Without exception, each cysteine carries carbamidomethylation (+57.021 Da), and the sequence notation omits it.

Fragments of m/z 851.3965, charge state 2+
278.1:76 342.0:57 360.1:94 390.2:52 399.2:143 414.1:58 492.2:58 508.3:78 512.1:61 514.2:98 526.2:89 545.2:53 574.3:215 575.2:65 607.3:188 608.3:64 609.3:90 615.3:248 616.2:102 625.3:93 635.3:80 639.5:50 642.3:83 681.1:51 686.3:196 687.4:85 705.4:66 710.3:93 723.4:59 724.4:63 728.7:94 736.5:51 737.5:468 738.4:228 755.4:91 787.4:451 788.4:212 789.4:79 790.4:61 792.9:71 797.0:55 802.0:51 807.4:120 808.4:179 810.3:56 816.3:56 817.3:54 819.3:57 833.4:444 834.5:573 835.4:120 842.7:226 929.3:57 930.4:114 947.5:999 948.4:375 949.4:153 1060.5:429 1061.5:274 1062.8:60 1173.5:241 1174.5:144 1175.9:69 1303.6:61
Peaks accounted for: y3 399.2; y4 514.2; y5 615.3; y6 686.3; y7 787.4; y8 947.5; y9 1060.5; y10 1173.5; y13++ 737.5; y14++ 802.0; b6 642.3; b7 755.4; b12 1303.6; y8-NH3 930.4; b5-NH3 512.1; b6-NH3 625.3; p-H2O++ 842.7; y5 13C 616.2; y6 13C 687.4; y7 13C 788.4; y8 13C 948.4; y9 13C 1061.5; y10 13C 1174.5
Sequence: VENGELICTATDSHR (0.99)
Calculated monoisotopic mass: 1700.7788 Da; Share of listed intensity explained: 55%; Bond coverage: 10 of 14; Protein: Beta sliding clamp (HNR31_001099, A0A7W0BZP6); Protein positions: 169-183; Protein's organism: Thermaerobacillus caldiproteolyticus; Residues the ladder does not order: N3-E5, S13-R15

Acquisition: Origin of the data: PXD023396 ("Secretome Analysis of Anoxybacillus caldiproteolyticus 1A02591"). The sample under study is from Thermaerobacillus caldiproteolyticus. Experimental condition: strain: 1A02591; material: culture supernatant (secretome); medium: casein medium (0.3% casein, 0.2% yeast extract, artificial seawater, pH 7.5); time: 12 h growth at 55°C; extract: TCA/acetone precipitated proteins, trypsin digest; genome: JAEILW000000000. The digestion used trypsin. The spectra come from LTQ Orbitrap Elite, and fragmentation was by CID. The fragment scans are low resolution (about ±0.5 m/z).